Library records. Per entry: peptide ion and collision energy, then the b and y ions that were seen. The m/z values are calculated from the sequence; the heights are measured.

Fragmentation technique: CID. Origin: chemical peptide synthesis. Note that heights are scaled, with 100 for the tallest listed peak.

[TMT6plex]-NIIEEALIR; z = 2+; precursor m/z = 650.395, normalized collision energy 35
288.203 <4> "y2"
301.187 <3> "y5^2"
344.213 <51> "b1"
401.287 <7> "y3"
422.250 <1> "y7^2"
457.297 <52> "b2"
472.324 <100> "y4"
478.792 <2> "y8^2"
570.381 <48> "b3"
601.367 <75> "y5"
699.424 <73> "b4"
730.409 <28> "y6"
828.466 <99> "b5"
843.493 <71> "y7"
899.504 <84> "b6"
956.578 <49> "y8"
1012.588 <94> "b7"
1125.672 <38> "b8"

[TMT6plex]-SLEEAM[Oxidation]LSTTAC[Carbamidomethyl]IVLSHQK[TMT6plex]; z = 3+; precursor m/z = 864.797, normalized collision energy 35
321.200 <1> "y3^2"
364.716 <1> "y4^2"
376.276 <7> "y1"
421.258 <1> "y5^2"
504.334 <5> "y2"
559.329 <2> "b3"
607.350 <1> "y8^2"
641.393 <8> "y3"
642.868 <3> "y9^2"
688.371 <3> "b4"
693.392 <2> "y10^2"
728.425 <11> "y4"
743.916 <1> "y11^2"
759.409 <3> "b5"
787.432 <3> "y12^2"
841.509 <11> "y5"
843.974 <100> "y13^2"
906.444 <3> "b6"
940.578 <7> "y6"
1017.532 <1> "y16^2"
1019.528 <4> "b7"
1053.662 <3> "y7"
1082.053 <1> "y17^2"
1106.560 <2> "b8"
1109.058 <3> "b18^2"
1213.693 <2> "y8"
1284.730 <1> "y9"
1385.777 <1> "y10"
1573.857 <3> "y12"

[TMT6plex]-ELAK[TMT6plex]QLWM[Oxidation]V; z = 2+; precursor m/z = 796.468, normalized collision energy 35
265.122 <1> "y2"
359.213 <7> "b1"
451.201 <7> "y3"
472.297 <5> "b2"
514.829 <13> "b5^2"
543.334 <6> "b3"
571.371 <52> "b6^2"
664.411 <100> "b7^2"
692.344 <3> "y5"
737.928 <54> "b8^2"
900.592 <7> "b4"
1028.651 <6> "b5"
1049.602 <4> "y6"
1120.639 <4> "y7"
1141.734 <12> "b6"
1233.723 <5> "y8"
1327.814 <4> "b7"

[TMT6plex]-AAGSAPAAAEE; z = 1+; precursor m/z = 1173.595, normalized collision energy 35
372.244 <4> "b2"
429.266 <10> "b3"
516.298 <40> "b4"
587.267 <100> "y6"
658.304 <5> "y7"
684.388 <4> "b6"
755.425 <31> "b7"
826.462 <58> "b8"
873.395 <5> "y10"
897.499 <53> "b9"
1026.542 <80> "b10"

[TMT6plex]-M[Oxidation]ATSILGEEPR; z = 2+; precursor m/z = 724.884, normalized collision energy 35
272.172 <100> "y2"
1048.555 <25> "b8"
1072.563 <25> "y10"
1177.597 <75> "b9"

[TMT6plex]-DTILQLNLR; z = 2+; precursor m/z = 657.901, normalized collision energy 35
288.203 <9> "y2"
322.198 <3> "y5^2"
345.197 <61> "b1"
402.246 <15> "y3"
435.282 <1> "y7^2"
446.245 <35> "b2"
485.806 <1> "y8^2"
515.330 <37> "y4"
559.329 <88> "b3"
643.389 <43> "y5"
672.413 <56> "b4"
756.473 <67> "y6"
800.472 <83> "b5"
869.557 <39> "y7"
913.556 <39> "b6"
970.604 <100> "y8"
1027.599 <48> "b7"
1140.683 <29> "b8"

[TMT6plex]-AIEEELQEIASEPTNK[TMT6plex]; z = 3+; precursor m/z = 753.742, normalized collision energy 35
301.207 <3> "b1"
344.713 <8> "y4^2"
376.276 <8> "y1"
414.291 <4> "b2"
488.269 <1> "y7^2"
490.319 <4> "y2"
544.811 <3> "y8^2"
591.366 <3> "y3"
609.332 <3> "y9^2"
672.377 <3> "b4"
673.362 <4> "y10^2"
688.419 <100> "y4"
794.425 <4> "y12^2"
801.419 <4> "b5"
817.462 <8> "y5"
904.494 <13> "y6"
914.503 <5> "b6"
975.531 <5> "y7"
1042.562 <5> "b7"
1171.604 <8> "b8"
1217.657 <1> "y9"
1284.688 <3> "b9"
1355.726 <1> "b10"
1571.800 <3> "b12"

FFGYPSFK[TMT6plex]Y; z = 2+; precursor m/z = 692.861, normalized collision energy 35
295.144 <9> "b2"
352.166 <16> "b3"
435.750 <16> "y5^2"
515.229 <18> "b4"
517.281 <5> "y6^2"
539.339 <6> "y2"
545.792 <3> "y7^2"
602.324 <27> "b8^2"
612.282 <2> "b5"
619.326 <2> "y8^2"
686.407 <2> "y3"
773.440 <3> "y4"
846.382 <2> "b7"
870.492 <100> "y5"
1033.556 <1> "y6"
1090.577 <7> "y7"

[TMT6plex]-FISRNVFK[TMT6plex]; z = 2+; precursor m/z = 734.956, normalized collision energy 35
367.232 <5> "b4^2"
376.276 <100> "y1"
377.239 <74> "b1"
424.253 <6> "b5^2"
446.782 <9> "y5^2"
473.787 <5> "b6^2"
490.323 <57> "b2"
523.344 <85> "y2"
546.840 <10> "y7^2"
547.321 <28> "b7^2"
577.355 <23> "b3"
622.413 <44> "y3"
736.456 <6> "y4"
847.499 <20> "b5"
892.557 <11> "y5"
946.567 <25> "b6"
979.589 <45> "y6"
1092.673 <47> "y7"
1093.636 <87> "b7"

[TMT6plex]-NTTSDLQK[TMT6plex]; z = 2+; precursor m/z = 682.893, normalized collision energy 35
344.213 <13> "b1"
376.276 <20> "y1"
445.261 <11> "b2"
504.334 <11> "y2"
511.290 <2> "y7^2"
546.308 <11> "b3"
617.418 <100> "y3"
633.341 <7> "b4"
732.445 <8> "y4"
748.367 <88> "b5"
819.477 <13> "y5"
861.452 <11> "b6"
920.525 <18> "y6"
989.510 <22> "b7"
1021.573 <16> "y7"

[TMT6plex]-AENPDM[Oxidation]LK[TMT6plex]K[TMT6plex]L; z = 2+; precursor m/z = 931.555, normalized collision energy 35
301.207 <7> "b1"
430.250 <25> "b2"
489.360 <12> "y2"
544.293 <36> "b3"
553.872 <17> "y5^2"
641.346 <4> "b4"
659.912 <12> "y7^2"
687.379 <5> "b8^2"
716.934 <16> "y8^2"
756.373 <100> "b5"
781.455 <8> "y9^2"
846.618 <11> "y3"
866.008 <34> "b9^2"
903.408 <6> "b6"
959.702 <7> "y4"
1016.492 <4> "b7"
1106.737 <43> "y5"
1221.764 <2> "y6"
1318.817 <19> "y7"
1373.750 <7> "b8"
1432.860 <15> "y8"
1561.902 <4> "y9"

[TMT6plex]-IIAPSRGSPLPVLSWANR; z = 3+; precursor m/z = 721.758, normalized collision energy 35
289.162 <2> "y2"
343.254 <44> "b1"
360.199 <5> "y3"
456.338 <35> "b2"
462.795 <7> "b7^2"
471.761 <16> "y8^2"
506.311 <20> "b8^2"
527.375 <56> "b3"
528.303 <15> "y9^2"
546.278 <33> "y4"
554.837 <4> "b9^2"
576.830 <5> "y10^2"
611.379 <71> "b10^2"
624.428 <29> "b4"
633.310 <27> "y5"
648.857 <9> "y12^2"
659.906 <16> "b11^2"
709.440 <4> "b12^2"
711.460 <20> "b5"
726.907 <4> "y13^2"
746.394 <31> "y6"
765.982 <36> "b13^2"
770.423 <2> "y14^2"
809.498 <75> "b14^2"
818.950 <31> "y15^2"
845.463 <22> "y7"
854.468 <27> "y16^2"
867.561 <2> "b6"
902.538 <38> "b15^2"
911.010 <100> "y17^2"
924.583 <7> "b7"
938.056 <31> "b16^2"
942.516 <96> "y8"
995.078 <64> "b17^2"
1011.615 <4> "b8"
1055.600 <5> "y9"
1152.652 <25> "y10"
1221.752 <13> "b10"
1239.684 <5> "y11"
1296.706 <24> "y12"